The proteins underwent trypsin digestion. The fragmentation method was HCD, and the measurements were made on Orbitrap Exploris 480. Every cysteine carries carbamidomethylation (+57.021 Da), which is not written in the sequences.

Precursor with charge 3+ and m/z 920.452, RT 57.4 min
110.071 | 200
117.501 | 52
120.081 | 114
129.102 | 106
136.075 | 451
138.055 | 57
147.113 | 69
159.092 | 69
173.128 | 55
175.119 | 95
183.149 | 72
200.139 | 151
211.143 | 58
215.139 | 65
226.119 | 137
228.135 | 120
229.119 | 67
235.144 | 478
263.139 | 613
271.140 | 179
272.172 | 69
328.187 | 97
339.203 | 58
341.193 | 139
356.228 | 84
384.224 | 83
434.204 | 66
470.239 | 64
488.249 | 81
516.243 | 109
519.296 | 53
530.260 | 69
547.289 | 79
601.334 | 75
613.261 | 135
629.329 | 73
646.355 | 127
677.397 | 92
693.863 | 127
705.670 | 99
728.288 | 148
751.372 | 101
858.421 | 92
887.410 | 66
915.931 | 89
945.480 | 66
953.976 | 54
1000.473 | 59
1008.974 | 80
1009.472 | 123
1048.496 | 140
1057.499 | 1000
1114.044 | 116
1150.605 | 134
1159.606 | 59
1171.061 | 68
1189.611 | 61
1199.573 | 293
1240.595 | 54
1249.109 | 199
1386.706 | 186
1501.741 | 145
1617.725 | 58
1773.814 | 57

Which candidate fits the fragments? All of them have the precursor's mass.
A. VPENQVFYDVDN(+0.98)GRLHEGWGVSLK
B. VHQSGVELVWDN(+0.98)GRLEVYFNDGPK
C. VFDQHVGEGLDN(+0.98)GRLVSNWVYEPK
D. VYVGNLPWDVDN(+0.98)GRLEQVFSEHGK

Candidate D. The b and y ions that match come to 1 for A, 3 for B, 2 for C and 17 for D.

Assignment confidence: near certain
Marked peaks: 110.07 [H immonium]; 120.08 [F immonium]; 129.10 [y1-H2O+]; 136.08 [Y immonium]; 147.11 [y1+]; 159.09 [W immonium]; 183.15 [internal LP-CO]; 200.14 [internal NL-CO]; 211.14 [internal LP]; 228.14 [internal NL]; 235.14 [a2+]; 263.14 [b2+]; 271.14 [internal VGN]; 341.19 [y3+]; 384.22 [internal VGNL]; 434.20 [internal YVGN]; 470.24 [y4+]; 516.24 [b5-NH3+]; 613.26 [internal PWDVD]; 629.33 [b6-NH3+]; 646.36 [b6+]; 693.86 [y12++]; 728.29 [internal PWDVDN(+0.98)]; 751.37 [y13++]; 858.42 [y15++]; 915.93 [y16++]; 1008.97 [y17++]; 1009.47 [y17++ iso1]; 1048.50 [y18-H2O++]; 1057.50 [y18++]; 1114.04 [y19++]; 1171.06 [y20++]; 1199.57 [y21++]; 1240.60 [b11-H2O+]; 1249.11 [y22++]; 1386.71 [y12+]; 1501.74 [y13+]